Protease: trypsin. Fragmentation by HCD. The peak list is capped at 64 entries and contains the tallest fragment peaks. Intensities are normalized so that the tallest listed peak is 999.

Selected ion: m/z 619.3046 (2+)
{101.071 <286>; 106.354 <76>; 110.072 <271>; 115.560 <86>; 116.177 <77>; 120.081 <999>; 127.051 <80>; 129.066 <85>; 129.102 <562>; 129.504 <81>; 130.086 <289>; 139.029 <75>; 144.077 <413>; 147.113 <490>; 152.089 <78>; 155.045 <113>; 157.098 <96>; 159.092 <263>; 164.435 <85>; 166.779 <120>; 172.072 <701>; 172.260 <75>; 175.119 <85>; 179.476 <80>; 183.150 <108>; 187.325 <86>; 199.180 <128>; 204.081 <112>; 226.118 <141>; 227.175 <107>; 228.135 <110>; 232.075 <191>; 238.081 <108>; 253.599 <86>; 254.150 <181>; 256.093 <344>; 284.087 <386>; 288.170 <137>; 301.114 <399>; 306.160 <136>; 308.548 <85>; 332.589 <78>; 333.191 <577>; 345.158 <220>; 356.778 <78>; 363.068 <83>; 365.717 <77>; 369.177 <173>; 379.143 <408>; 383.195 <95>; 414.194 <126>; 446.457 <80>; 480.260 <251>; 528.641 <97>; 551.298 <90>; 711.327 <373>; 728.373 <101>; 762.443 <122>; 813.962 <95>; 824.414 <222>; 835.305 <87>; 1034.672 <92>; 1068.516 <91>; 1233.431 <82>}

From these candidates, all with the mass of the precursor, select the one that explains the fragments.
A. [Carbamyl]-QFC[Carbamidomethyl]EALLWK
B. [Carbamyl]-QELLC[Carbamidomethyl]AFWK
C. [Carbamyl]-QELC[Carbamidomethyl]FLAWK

B, that is, [Carbamyl]-QELLC[Carbamidomethyl]AFWK.

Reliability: 0.99
Ions assigned: y1 at 147.113, y2 at 333.191, y3 at 480.260, y4 at 551.298, y5 at 711.327, y6 at 824.414, b1 at 172.072, b2 at 301.114, b3 at 414.194, y1-H2O at 129.102, y1-NH3 at 130.086, b2-NH3 at 284.087, a1 at 144.077, internal LL-CO at 199.180, internal C[Carbamidomethyl]A-CO at 204.081, internal LL at 227.175, internal C[Carbamidomethyl]A at 232.075, internal LC[Carbamidomethyl]A at 345.158, internal C[Carbamidomethyl]AF at 379.143, Imm-Q at 101.071, Imm-F at 120.081, Imm-W at 159.092